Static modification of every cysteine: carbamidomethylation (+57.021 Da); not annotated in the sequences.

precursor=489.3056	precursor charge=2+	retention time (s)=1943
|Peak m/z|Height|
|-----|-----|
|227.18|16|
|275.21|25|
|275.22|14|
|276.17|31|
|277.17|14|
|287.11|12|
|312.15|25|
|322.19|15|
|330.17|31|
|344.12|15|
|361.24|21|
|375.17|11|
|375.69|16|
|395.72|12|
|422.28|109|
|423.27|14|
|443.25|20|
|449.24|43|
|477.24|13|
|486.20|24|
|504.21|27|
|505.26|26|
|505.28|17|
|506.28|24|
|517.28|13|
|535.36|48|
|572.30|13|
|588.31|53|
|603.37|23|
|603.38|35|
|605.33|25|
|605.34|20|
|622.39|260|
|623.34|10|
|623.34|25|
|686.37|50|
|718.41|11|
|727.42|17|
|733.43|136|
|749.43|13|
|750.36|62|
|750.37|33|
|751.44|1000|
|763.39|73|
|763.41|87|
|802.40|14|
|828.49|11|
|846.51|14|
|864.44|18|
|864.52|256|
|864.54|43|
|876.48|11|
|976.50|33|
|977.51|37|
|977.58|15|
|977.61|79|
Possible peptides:
#1 LIESIFKK (high)
Mods: none
Formula: C47H80N10O12
Bond coverage: 6 of 7
Source protein: SH3 domain-containing protein (D1632_08155, A0A3M7LC13)
Protein positions: 182-189
Measured neutral mass: 976.597 Da
Peaks accounted for: 227.18: b2, 275.21: y2, 276.17: internal-FK, 330.17: internal-IES, 422.28: y3, 443.25: b4, 535.36: y4, 622.39: y5, 733.43: y6-H2O, 751.44: y6, 846.51: y7-H2O, 864.52: y7, 977.61: p

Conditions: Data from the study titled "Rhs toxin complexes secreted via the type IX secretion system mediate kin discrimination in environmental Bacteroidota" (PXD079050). The sample was taken from Chryseobacterium nematophagum. Conditions of this sample: material: culture supernatant (secreted proteins); time: overnight culture; extract: TCA precipitation. Proteins were cut into peptides with trypsin. Mass spectrometer: timsTOF HT.